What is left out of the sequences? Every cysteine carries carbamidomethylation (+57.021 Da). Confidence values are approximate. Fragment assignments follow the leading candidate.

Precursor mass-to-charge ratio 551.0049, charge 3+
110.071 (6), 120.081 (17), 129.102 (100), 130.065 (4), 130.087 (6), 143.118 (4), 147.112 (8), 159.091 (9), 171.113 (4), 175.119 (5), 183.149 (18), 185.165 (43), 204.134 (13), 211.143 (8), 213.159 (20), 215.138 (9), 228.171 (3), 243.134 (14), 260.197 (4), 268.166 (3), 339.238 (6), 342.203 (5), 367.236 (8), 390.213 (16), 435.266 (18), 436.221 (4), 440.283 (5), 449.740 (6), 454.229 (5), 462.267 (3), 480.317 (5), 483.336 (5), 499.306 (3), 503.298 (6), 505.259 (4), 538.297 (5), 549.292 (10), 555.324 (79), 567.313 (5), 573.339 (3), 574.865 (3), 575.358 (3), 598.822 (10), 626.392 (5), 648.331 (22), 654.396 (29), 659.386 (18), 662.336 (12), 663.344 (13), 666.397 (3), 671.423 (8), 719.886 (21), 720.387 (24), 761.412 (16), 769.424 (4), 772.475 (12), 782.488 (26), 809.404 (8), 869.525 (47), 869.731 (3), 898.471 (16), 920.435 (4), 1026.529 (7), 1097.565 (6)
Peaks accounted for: 129.102 is y1-H2O | 130.087 is y1-NH3 | 147.112 is y1 | 159.091 is immonium W | 204.134 is y2 | 268.166 is internal PLG | 339.238 is internal KPL | 342.203 is internal LID | 367.236 is internal PLGV | 390.213 is y3 | 435.266 is y8++ | 480.317 is internal PLGVI | 503.298 is y4 | 538.297 is b5-NH3 | 555.324 is b5 | 574.865 is b11++ | 654.396 is b6 | 659.386 is y6 | 666.397 is internal PLGVIW | 772.475 is y7 | 782.488 is b7 | 869.525 is y8
Ranked matches:
1) RGLIDVKPLGVIWGK (99%)
Modifications: none
Formula: C78H131N21O18
Calculated mass: 1649.9981 Da
Precursor error: -3.2 ppm
Intensity explained: 52%
Backbone bonds with an ion: 9 of 14
Measured neutral mass: 1649.993 Da
Order not shown by the fragments: R1-D5, G10-V11

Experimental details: The study's record names Homo sapiens and Mus musculus. The sample: strain: C57BL/6; material: cerebellum; genotype: Sacs knockout; extract: whole tissue lysate (8 M urea); method: Orbitrap Exploris 480. Protein cleavage by trypsin. Spectra were acquired by HCD fragmentation.